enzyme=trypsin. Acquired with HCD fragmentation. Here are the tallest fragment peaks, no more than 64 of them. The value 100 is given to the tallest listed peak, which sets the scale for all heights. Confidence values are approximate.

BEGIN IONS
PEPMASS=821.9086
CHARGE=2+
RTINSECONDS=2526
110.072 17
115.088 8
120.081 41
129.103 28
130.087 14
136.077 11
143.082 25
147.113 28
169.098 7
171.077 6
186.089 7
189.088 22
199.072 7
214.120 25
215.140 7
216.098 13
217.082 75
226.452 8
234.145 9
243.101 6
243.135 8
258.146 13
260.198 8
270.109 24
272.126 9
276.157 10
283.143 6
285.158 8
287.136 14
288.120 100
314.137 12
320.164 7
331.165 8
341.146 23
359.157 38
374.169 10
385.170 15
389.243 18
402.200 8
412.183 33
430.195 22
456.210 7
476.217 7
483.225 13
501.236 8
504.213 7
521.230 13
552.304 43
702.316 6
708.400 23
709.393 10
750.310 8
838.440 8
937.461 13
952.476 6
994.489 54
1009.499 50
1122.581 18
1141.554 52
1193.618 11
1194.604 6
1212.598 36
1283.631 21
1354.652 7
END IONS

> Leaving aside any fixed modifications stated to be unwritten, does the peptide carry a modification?
No, nothing to report.

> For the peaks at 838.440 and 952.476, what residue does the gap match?
The distance between the peaks is 114.036, which fits the residue mass of asparagine (N), 114.043.

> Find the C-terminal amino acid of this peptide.
Lysine, symbol K.

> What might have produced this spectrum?
FSTNAIGNSNYDVIK
Probability correct: 99%

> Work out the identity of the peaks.
1009.499 → y9
120.081 → imm. F
147.113 → y1
129.103 → y1-H2O
1122.581 → y10
130.087 → y1-NH3
136.077 → imm. Y
1193.618 → y11
260.198 → y2
838.440 → y7
504.213 → b5-NH3
952.476 → y8
Likely co-fragmented peptide: SEAAAAFGNDGVYLEK, 2+, precursor 821.39. Ions: b2 217.082, y2 276.157, b3 288.120, b4 359.157, y3 389.243, b5 430.195, b6 501.236, y4 552.304, y6 708.400, y8 937.461, y9 994.489, y10 1141.554, y11 1212.598, y12 1283.631